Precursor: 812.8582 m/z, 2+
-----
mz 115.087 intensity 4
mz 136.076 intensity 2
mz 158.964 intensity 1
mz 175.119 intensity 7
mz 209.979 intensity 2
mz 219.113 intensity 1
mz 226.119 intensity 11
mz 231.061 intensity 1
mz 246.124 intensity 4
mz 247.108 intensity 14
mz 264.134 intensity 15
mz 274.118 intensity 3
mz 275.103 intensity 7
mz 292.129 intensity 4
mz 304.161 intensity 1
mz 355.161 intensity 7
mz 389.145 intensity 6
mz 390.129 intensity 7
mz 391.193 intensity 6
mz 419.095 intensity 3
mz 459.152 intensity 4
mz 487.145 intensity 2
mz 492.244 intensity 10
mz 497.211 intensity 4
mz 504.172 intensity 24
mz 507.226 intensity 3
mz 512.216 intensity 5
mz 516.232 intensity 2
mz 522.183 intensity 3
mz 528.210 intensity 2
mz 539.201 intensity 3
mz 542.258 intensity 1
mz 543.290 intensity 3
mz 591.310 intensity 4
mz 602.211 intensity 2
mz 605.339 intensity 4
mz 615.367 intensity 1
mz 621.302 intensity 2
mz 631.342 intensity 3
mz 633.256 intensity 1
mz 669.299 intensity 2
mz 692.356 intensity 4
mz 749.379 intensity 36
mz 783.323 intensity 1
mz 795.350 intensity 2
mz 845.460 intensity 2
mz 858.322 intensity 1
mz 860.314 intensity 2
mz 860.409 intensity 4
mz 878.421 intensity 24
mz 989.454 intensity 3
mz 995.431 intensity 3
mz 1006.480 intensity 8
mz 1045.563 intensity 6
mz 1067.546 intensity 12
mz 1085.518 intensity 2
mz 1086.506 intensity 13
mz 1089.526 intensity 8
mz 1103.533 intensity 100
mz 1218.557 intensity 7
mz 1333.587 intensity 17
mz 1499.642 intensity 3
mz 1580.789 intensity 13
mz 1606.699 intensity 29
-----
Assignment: QYDDPQEGTVTSER (very high, 99%)
Monoisotopic mass: 1623.7013 Da; Explained intensity: 69%; Source protein: Putative Surface associated S-layer protein (NCAV_0187, A0A2K5AP30); Location: 414-427; Taxon: Candidatus Nitrosocaldus; Observed mass: 1623.702 Da; Residues whose order the peaks leave open: Q1-Y2
Peaks accounted for: 175.119 y1, 304.161 y2, 391.193 y3, 492.244 y4, 591.310 y5, 692.356 y6, 749.379 y7, 878.421 y8, 1006.480 y9, 1103.533 y10, 1218.557 y11, 1333.587 y12, 292.129 b2, 522.183 b4, 860.409 y8-H2O, 989.454 y9-NH3, 1085.518 y10-H2O, 1086.506 y10-NH3, 274.118 b2-H2O, 275.103 b2-NH3, 389.145 b3-H2O, 390.129 b3-NH3, 504.172 b4-H2O, 602.211 b5-NH3, 858.322 b7-H2O, 264.134 a2, 226.119 internal PQ, 231.061 internal DD, 355.161 internal PQE, 136.076 imm(Y)

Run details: The biological material was derived from Candidatus Nitrosocaldus cavascurensis. Experimental condition: material: cell membrane fraction; medium: freshwater medium with 1 mM ammonium chloride and 1 mM pyruvate; setting: bioreactor batch culture at 68 °C, pH 7.0; extract: n-dodecyl-beta-D-maltoside solubilized membrane proteins, blue-native PAGE gel bands. The peptides come from proteins digested with trypsin. Measured on Q Exactive HF. Fragments with a clear isotope pattern were recalculated as singly charged ions.